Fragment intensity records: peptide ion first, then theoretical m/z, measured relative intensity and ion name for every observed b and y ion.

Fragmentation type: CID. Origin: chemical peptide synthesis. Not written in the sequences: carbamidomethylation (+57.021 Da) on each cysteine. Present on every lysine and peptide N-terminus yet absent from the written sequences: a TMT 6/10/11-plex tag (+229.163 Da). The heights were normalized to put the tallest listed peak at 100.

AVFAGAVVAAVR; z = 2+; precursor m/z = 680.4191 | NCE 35
274.187 = 5 y2,
301.207 = 59 b1,
343.221 = 46 y7++,
345.224 = 14 y3,
371.732 = 3 y8++,
400.276 = 60 b2,
416.262 = 25 y4,
480.785 = 3 y10++,
515.330 = 37 y5,
530.319 = 3 y11++,
547.344 = 45 b3,
614.398 = 70 y6,
618.381 = 43 b4,
685.436 = 6 y7,
742.457 = 63 y8,
746.440 = 63 b6,
813.494 = 64 y9,
845.508 = 54 b7,
944.577 = 55 b8,
960.562 = 100 y10,
1015.614 = 90 b9,
1059.631 = 64 y11,
1086.651 = 26 b10,
1185.719 = 27 b11

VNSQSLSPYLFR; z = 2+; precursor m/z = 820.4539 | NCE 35
322.187 = 5 y2,
329.239 = 37 b1,
435.271 = 4 y3,
443.282 = 25 b2,
530.314 = 14 b3,
598.335 = 3 y4,
599.317 = 2 y10++,
658.372 = 38 b4,
695.388 = 49 y5,
745.404 = 37 b5,
782.420 = 42 y6,
858.488 = 45 b6,
895.504 = 22 y7,
945.520 = 100 b7,
982.536 = 42 y8,
1110.594 = 22 y9,
1197.626 = 29 y10,
1205.636 = 22 b9,
1311.669 = 90 y11,
1318.720 = 23 b10,
1465.789 = 23 b11

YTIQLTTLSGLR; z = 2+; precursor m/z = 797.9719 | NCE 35
345.224 = 5 y3,
393.234 = 44 b1,
432.257 = 9 y4,
494.281 = 49 b2,
494.793 = 9 y9++,
545.341 = 10 y5,
607.365 = 39 b3,
646.388 = 21 y6,
735.424 = 80 b4,
747.436 = 50 y7,
848.508 = 45 b5,
860.520 = 43 y8,
949.556 = 22 b6,
988.579 = 88 y9,
1050.603 = 16 b7,
1101.663 = 48 y10,
1163.687 = 12 b8,
1202.710 = 100 y11,
1250.719 = 12 b9,
1307.741 = 6 b10,
1420.825 = 12 b11

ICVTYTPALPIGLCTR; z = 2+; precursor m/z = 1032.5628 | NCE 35
343.254 = 12 b1,
436.197 = 2 y3,
503.285 = 23 b2,
549.281 = 4 y4,
599.834 = 2 y11++,
602.353 = 19 b3,
606.303 = 6 y5,
681.366 = 1 y12++,
703.401 = 25 b4,
719.387 = 2 y6,
731.890 = 2 y13++,
781.424 = 3 y14++,
816.440 = 48 y7,
861.439 = 6 y15++,
866.464 = 29 b5,
929.524 = 9 y8,
967.512 = 57 b6,
1000.561 = 100 y9,
1064.565 = 2 b7,
1097.614 = 89 y10,
1135.602 = 18 b8,
1198.661 = 34 y11,
1248.686 = 28 b9,
1345.739 = 1 b10,
1361.725 = 25 y12,
1458.823 = 3 b11,
1462.772 = 35 y13,
1515.844 = 3 b12,
1561.841 = 10 y14,
1628.928 = 1 b13,
1721.871 = 23 y15,
1890.007 = 3 b15